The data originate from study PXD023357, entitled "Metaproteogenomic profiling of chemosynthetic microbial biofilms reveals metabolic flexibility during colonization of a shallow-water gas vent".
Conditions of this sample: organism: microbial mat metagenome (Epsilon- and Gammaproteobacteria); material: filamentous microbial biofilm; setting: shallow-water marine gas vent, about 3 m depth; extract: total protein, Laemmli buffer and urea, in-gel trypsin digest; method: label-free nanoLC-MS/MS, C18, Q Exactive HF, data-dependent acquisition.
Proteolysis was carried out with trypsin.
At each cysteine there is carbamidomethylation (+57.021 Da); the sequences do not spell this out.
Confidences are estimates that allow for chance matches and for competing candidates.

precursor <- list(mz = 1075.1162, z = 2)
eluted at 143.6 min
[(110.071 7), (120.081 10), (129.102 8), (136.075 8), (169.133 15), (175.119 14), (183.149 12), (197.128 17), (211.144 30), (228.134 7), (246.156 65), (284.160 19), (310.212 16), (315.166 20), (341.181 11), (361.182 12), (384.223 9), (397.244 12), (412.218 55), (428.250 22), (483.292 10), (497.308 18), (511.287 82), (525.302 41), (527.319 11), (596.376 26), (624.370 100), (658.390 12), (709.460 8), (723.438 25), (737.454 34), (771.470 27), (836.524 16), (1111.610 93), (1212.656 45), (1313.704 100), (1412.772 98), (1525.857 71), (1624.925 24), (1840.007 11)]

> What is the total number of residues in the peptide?
Residues: 21.

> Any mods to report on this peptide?
Negative.

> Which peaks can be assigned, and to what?
y1 +R = 175.119, y2 +A = 246.156, y3 +D = 361.182, y6 +ALL = 658.390, y7 +I = 771.470, y10 +PQD = 1111.610, y11 +T = 1212.656, y12 +T = 1313.704, y13 +V = 1412.772, y14 +I = 1525.857, y15 +V = 1624.925, y18 +SGA = 1840.007, b2 +IP = 211.144, b3 +V = 310.212, b4 +S = 397.244, b6 +GA = 525.302, b7 +V = 624.370, b8 +I = 737.454, b9 +V = 836.524, a2 = 183.149, a6 = 497.308, a7 = 596.376, a8 = 709.460, int PV-CO = 169.133, int PV = 197.128, int GAV = 228.134, int PVS = 284.160, int VSGA = 315.166, int PVSG = 341.181, int PVSGA = 412.218, int PVSGAV = 511.287

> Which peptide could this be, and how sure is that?
* IPVSGAVIVTTPQDIALLDAR (99%)

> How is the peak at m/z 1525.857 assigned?
That's y14 at m/z 1525.857, in other words the last 14 residues (IVTTPQDIALLDAR), charge 1+.

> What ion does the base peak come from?
mz=624.370; ion=b7; description=the first 7 residues (IPVSGAV), charge 1+

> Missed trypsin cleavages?
Count: 0.

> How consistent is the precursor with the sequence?
The calculated m/z is 1075.1150, so the error is +1.1 ppm.